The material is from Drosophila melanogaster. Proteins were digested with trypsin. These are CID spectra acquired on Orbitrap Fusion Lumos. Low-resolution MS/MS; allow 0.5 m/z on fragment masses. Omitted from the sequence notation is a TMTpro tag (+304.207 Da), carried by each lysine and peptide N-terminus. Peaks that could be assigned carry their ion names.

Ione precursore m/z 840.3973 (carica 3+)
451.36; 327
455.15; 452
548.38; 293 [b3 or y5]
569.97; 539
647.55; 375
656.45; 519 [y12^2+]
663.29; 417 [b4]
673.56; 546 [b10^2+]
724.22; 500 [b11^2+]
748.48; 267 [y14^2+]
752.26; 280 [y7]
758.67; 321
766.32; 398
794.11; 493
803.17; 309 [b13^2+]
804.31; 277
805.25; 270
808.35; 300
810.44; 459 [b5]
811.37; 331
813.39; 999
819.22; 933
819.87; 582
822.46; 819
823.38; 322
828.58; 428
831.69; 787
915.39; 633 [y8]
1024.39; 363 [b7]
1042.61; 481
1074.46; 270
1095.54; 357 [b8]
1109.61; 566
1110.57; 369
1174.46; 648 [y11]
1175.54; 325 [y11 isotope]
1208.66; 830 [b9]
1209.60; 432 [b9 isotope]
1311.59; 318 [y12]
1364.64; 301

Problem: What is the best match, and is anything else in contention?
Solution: GDADFVDAIHTSAYGM[Oxidation]GTSQR
How sure: confident

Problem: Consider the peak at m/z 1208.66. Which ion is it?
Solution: You are looking at b9 at m/z 1208.66, which corresponds to the first 9 residues (GDADFVDAI), charge 1+.

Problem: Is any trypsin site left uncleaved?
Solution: No missed sites.